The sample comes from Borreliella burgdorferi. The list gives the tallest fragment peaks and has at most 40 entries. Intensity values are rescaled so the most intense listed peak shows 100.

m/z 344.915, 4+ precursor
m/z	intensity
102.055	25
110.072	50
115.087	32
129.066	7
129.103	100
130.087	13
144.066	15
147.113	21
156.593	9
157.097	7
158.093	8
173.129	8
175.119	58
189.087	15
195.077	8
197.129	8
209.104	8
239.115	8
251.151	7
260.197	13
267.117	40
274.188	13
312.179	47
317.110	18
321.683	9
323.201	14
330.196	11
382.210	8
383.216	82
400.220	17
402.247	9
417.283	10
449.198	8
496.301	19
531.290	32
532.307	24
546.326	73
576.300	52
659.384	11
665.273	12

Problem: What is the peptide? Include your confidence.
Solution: Y(ph)PMVFKEQVR
Confidence: secure

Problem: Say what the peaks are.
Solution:
| m/z | ion |
|---|---|
| 175.119 | y1 |
| 531.290 | y4 |
| 102.055 | imm E |
| 274.188 | y2 |
| 659.384 | y5 |
| 330.196 | y5++ |
| 402.247 | y3 |
| 321.683 | y5-NH3++ |
| 158.093 | y1-NH3 |

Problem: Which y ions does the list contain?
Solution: y1, y2, y3, y4 and y5.